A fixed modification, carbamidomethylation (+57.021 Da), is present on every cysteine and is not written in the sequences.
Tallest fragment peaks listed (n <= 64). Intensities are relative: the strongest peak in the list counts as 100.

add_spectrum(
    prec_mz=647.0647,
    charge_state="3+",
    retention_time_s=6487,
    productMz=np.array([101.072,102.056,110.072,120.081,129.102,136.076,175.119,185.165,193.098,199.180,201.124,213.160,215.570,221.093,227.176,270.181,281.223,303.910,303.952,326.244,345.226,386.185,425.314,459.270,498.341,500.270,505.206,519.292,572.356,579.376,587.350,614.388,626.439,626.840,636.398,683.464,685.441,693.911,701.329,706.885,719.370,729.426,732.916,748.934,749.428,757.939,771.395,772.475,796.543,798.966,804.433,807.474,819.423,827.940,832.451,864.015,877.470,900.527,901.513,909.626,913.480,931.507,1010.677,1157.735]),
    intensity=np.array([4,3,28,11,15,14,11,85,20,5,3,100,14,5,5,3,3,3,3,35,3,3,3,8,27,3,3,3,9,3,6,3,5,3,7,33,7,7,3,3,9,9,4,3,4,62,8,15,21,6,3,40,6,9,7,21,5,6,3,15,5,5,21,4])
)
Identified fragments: 175.119 y1 +R, 498.341 y4 +PLL, 626.439 y5 +K, 683.464 y6 +G, 796.543 y7 +L, 909.626 y8 +L, 1010.677 y9 +T, 1157.735 y10 +F, 579.376 y10++, 636.398 y11++ +N, 693.911 y12++ +D, 729.426 y13++ +A, 757.939 y14++ +G, 807.474 y15++ +V, 864.015 y16++ +L, 213.160 b2 +VL, 326.244 b3 +L, 425.314 b4 +V, 748.934 y14-H2O++, 749.428 y14-NH3++, 798.966 y15-NH3++, 185.165 a2, 199.180 int. LL-CO, 227.176 int. LL, 270.181 int. LVG, 120.081 imm(F)
Suggested sequence: VLLVGADNFTLLGKPLLR
Confidence: very high
Other contenders: none
Modified residues: none
Theoretical neutral mass: 1938.1666 Da
Share of listed intensity explained: 68%
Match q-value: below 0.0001
Species: Mus musculus
Residues whose order the peaks leave open: V1-L2, P15-L17

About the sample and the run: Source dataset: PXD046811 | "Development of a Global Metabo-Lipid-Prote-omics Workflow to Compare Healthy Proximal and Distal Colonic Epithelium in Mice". Sample organism: Mus musculus. The sample was digested using trypsin. Fragmentation by HCD; spectra measured on Q Exactive HF-X.